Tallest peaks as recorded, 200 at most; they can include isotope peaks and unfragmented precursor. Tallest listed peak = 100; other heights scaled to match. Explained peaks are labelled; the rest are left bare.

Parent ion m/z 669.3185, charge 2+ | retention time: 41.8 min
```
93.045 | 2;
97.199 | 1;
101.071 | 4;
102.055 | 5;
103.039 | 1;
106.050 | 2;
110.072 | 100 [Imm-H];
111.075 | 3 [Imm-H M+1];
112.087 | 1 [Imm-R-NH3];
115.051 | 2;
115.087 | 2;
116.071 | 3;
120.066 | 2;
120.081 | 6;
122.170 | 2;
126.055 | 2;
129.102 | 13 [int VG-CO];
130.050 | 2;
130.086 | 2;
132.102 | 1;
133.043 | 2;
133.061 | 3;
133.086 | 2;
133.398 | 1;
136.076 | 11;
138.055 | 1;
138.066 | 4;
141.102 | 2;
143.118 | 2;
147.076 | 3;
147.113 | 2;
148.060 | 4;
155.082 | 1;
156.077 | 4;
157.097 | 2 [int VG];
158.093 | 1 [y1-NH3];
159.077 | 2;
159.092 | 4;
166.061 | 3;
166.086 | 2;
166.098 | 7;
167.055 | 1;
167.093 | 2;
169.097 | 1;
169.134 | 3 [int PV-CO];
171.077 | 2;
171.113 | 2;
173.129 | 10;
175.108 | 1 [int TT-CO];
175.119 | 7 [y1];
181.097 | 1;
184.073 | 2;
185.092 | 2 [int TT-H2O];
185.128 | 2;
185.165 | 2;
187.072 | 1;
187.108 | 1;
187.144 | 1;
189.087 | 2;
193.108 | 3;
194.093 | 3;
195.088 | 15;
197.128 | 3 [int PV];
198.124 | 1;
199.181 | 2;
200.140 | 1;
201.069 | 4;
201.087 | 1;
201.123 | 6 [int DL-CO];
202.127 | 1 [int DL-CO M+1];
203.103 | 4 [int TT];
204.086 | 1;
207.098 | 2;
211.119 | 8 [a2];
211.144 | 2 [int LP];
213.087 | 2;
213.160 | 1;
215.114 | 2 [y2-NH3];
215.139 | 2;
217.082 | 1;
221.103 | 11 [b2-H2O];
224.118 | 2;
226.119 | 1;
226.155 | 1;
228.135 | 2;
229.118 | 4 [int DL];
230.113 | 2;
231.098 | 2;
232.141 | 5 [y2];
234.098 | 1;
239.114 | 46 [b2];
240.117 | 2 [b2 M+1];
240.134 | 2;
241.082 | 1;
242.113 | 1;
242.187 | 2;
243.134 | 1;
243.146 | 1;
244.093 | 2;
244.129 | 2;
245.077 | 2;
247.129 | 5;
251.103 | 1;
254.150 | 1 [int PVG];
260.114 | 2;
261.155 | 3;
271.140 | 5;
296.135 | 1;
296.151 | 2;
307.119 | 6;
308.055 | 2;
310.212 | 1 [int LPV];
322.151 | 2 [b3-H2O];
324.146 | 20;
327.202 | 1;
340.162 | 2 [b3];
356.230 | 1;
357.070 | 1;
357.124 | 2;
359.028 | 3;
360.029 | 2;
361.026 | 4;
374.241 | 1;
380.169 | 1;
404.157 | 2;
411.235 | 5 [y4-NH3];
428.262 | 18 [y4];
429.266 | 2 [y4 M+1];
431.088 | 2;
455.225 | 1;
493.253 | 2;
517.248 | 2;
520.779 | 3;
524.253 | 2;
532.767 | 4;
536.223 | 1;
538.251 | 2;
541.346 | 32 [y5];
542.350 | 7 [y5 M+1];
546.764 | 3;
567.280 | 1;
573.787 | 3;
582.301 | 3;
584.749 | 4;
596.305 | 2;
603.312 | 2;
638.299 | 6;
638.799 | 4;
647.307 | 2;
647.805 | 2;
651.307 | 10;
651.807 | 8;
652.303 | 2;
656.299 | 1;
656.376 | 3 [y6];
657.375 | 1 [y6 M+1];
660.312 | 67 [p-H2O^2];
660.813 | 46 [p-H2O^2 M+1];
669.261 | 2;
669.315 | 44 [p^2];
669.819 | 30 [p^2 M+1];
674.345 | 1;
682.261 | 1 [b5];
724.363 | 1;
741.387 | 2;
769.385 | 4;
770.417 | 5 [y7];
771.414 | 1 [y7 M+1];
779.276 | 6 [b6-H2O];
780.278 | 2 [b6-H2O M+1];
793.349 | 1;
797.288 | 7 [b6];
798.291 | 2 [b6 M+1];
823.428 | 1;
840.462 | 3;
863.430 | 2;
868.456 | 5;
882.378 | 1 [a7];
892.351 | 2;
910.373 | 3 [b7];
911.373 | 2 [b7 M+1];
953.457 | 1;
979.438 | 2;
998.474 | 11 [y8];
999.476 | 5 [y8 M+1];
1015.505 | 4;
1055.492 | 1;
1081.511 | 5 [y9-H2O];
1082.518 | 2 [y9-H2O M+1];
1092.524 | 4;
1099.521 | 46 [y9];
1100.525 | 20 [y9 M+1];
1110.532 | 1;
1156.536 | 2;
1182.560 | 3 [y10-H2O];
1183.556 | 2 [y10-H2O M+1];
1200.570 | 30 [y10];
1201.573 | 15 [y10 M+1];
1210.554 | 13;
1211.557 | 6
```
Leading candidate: HTTC[+125.0477]NDLPVGR, 99%
Chemical formula: C55H88N18O19S | Mass error: +2.3 ppm | Bond coverage: 9 of 10 | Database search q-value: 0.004 | Taxon: Caenorhabditis elegans

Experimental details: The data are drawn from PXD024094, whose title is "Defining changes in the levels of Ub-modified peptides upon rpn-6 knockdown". Sample organism: Caenorhabditis elegans. Sample conditions: material: whole worms; genotype: wild type; time: day 5 of adulthood; extract: diGly (K-ε-GG) peptide enrichment; treatment: rpn-6 RNAi. The proteins had been digested by trypsin. The measurements used Q Exactive HF as the mass spectrometer and HCD for fragmentation.